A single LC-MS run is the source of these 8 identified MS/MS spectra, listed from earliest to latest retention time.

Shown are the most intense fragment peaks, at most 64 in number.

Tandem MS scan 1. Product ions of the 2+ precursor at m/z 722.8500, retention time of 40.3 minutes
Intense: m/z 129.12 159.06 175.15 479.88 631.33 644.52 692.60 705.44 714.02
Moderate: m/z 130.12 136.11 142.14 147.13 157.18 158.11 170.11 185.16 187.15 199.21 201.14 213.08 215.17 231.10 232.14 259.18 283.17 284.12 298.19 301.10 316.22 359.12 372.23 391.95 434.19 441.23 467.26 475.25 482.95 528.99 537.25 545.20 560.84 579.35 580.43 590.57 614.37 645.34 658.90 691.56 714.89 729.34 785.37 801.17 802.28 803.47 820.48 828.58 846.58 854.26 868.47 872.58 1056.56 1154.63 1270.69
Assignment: GAGGEDLVDRWNR (high)
Molecular formula: C60H93N21O21
Calculated monoisotopic mass: 1443.6855 Da
Error: -0.0 ppm
Peak annotations:
mz,ion
129.12,b2
157.18,y1-H2O
158.11,a3 or y1-NH3
159.06,imm(W)
175.15,y1
215.17,a4
372.23,b5
475.25,y3
479.88,y7^2
614.37,y4-NH3
631.33,y4
658.90,y11^2
714.02,prec-H2O^2
729.34,y5-NH3
1056.56,y8-NH3
1270.69,b12

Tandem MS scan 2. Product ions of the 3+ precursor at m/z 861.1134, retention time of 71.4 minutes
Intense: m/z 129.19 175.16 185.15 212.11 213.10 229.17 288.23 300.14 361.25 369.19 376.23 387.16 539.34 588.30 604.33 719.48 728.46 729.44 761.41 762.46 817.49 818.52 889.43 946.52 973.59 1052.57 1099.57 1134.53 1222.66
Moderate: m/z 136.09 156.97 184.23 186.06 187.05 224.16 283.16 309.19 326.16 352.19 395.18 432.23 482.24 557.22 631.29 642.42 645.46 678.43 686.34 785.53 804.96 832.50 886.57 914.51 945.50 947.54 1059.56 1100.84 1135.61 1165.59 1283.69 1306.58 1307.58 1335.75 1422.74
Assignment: KPDVVFVTSPNNPSGQSVPLDDLR (high)
Molecular formula: C113H181N31O38
Calculated monoisotopic mass: 2580.3184 Da
Error: -0.0 ppm
Peak annotations:
mz,ion
175.16,y1
288.23,y2
539.34,b5
631.29,y5
642.42,y12^2
686.34,b6
728.46,y6
729.44,y6+i
761.41,b15-H2O^2
785.53,b7
804.96,y15^2
886.57,b8
914.51,y8
973.59,b9
1052.57,b10-H2O
1099.57,y10
1283.69,y12

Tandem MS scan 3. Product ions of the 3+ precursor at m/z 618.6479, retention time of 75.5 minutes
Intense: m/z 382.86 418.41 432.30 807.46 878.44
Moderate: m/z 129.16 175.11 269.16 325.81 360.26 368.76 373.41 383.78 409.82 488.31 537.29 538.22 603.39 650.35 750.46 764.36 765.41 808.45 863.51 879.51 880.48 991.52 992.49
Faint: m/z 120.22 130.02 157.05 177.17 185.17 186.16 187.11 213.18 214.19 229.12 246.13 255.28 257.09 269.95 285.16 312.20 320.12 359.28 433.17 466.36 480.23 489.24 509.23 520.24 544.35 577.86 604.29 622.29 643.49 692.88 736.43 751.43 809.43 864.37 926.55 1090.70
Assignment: HFDHLNVIAGFDELAR (high)
Molecular formula: C84H124N24O24
Calculated monoisotopic mass: 1852.9220 Da
Error: -0.1 ppm
Peak annotations:
mz,ion
120.22,imm(F)
175.11,y1
229.12,y2-NH3
246.13,y2
257.09,a2
269.16,b4^2
285.16,b2
325.81,b5^2
359.28,y3
382.86,b6^2
432.30,b7^2
488.31,y4
489.24,y4+i
537.29,b4
538.22,b4+i
603.39,y5
604.29,y5+i
650.35,b5
750.46,y6
751.43,y6+i
764.36,b6
807.46,y7
808.45,y7+i
863.51,b7
864.37,b7+i
878.44,y8
879.51,y8+i
991.52,y9
992.49,y9+i
1090.70,y10

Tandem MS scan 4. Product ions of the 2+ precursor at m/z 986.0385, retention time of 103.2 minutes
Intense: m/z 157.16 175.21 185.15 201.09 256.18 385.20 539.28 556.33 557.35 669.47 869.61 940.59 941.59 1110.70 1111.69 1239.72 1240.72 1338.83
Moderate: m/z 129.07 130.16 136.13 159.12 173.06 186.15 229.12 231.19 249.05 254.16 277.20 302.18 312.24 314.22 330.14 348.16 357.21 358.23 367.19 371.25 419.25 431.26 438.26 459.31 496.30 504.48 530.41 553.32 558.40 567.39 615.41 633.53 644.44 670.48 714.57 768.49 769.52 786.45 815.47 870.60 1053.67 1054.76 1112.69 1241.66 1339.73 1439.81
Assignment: ALAEFTVEGLATVIPFHR (high)
Molecular formula: C92H143N23O25
Calculated monoisotopic mass: 1970.0625 Da
Error: -0.1 ppm
Peak annotations:
mz,ion
157.16,a2 or y1-H2O
175.21,y1
185.15,b2
256.18,b3
312.24,y2
357.21,a4
367.19,b4-H2O
385.20,b4
459.31,y3
539.28,y4-NH3
556.33,y4
557.35,y4+i
615.41,b6-H2O
669.47,y5
670.48,y5+i
714.57,b7-H2O
768.49,y6
869.61,y7
870.60,y7+i
940.59,y8
941.59,y8+i
1053.67,y9
1054.76,y9+i
1110.70,y10
1111.69,y10+i
1239.72,y11
1240.72,y11+i
1338.83,y12
1339.73,y12+i
1439.81,y13

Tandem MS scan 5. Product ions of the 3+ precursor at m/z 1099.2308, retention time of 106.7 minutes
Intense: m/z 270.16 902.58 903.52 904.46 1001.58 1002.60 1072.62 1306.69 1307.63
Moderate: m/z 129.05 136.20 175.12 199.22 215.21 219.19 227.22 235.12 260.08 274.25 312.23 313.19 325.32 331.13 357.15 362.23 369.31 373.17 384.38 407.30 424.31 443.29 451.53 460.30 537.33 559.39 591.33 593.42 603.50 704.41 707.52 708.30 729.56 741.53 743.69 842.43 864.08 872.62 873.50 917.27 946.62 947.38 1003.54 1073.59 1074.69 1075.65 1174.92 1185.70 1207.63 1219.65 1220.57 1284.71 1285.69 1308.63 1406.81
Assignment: VGLVNAVNRFDVEAGSDFVSFAVPTIMGEVR (high)
Molecular formula: C147H231N39O45S
Calculated monoisotopic mass: 3294.6707 Da
Error: -0.0 ppm
Peak annotations:
mz,ion
129.05,a2
175.12,y1
270.16,b3
274.25,y2
369.31,b4
384.38,b8^2
443.29,y4-NH3
460.30,y4
591.33,y5
593.42,b11^2
704.41,y6
707.52,b13^2
872.62,b17^2
902.58,y8
903.52,y8+i
1001.58,y9
1002.60,y9+i
1072.62,y10
1185.70,b11
1219.65,y11
1284.71,b12
1285.69,b12+i
1306.69,y12

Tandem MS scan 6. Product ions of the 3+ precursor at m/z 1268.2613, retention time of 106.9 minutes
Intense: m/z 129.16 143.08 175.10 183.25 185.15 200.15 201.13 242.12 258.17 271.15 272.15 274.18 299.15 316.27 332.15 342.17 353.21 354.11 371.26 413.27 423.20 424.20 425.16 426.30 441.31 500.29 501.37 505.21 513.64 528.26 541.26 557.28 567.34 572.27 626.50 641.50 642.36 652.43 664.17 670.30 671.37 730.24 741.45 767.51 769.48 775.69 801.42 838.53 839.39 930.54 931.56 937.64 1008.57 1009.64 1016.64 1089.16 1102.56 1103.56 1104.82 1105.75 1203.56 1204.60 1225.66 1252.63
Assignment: FC(cam)DLPGVVQHFSIPASAFDESVFEDGLAFDGSSVR (fairly high)
Molecular formula: C171H248N42O55S
Calculated monoisotopic mass: 3801.7621 Da
Error: -0.0 ppm
Peak annotations:
mz,ion
175.10,y1
274.18,y2
423.20,b3
505.21,y5
767.51,y7
838.53,y8
1008.57,y10
1016.64,b9
1103.56,y21^2
1252.63,y12

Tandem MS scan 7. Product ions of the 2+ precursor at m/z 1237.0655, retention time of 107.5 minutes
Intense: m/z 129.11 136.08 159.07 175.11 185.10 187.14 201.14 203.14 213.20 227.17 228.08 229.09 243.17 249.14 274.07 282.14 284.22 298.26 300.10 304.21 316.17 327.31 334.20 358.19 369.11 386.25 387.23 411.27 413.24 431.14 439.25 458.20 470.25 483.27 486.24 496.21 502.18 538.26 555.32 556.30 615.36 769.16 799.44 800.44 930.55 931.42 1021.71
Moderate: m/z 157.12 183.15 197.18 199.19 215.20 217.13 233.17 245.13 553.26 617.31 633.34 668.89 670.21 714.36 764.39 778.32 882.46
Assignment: LDTTMAFTPFSEAMMPFPPADR (fairly high)
Molecular formula: C111H165N25O33S3
Calculated monoisotopic mass: 2472.1164 Da
Error: +0.0 ppm
Peak annotations:
mz,ion
157.12,y1-H2O
175.11,y1
201.14,a2
229.09,b2
413.24,b4-H2O
431.14,b4
458.20,y4
538.26,y5-NH3
555.32,y5
556.30,y5+i
615.36,b6-H2O
633.34,b6
799.44,y7
800.44,y7+i
930.55,y8
931.42,y8+i

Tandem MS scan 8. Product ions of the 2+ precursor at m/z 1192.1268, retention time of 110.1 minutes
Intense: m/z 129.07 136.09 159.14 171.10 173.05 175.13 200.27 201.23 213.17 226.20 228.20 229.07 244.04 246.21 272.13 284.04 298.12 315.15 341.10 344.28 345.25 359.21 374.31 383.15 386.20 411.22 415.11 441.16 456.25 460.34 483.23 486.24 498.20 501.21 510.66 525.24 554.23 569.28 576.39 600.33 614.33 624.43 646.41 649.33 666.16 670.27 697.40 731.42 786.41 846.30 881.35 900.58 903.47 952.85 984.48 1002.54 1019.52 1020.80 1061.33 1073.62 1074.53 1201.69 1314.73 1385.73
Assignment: LDDAQAVLTAALQAVGAESVDVAR (high)
Molecular formula: C101H171N29O37
Calculated monoisotopic mass: 2382.2391 Da
Error: -0.0 ppm
Peak annotations:
mz,ion
175.13,y1
228.20,y2-H2O
229.07,b2
246.21,y2
344.28,b3
345.25,y3
415.11,b4
460.34,y4
525.24,b5-H2O
614.33,b6
646.41,y6
903.47,y9
1002.54,y10
1020.80,y21^2
1073.62,y11
1074.53,y11+i
1201.69,y12
1314.73,y13
1385.73,y14

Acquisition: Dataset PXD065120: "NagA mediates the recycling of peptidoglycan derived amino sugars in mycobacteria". The sample is from Mycolicibacterium smegmatis. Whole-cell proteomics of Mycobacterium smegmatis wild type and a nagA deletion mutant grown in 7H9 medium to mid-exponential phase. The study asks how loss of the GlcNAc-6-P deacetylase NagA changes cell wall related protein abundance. Sample details: material: whole cells; medium: Middlebrook 7H9; time: mid-exponential phase (OD600 0.8); genotype: wild type. enzyme=trypsin. Note that the instrument was Orbitrap Fusion. Fragment masses are of low resolution, good to about 0.5 m/z.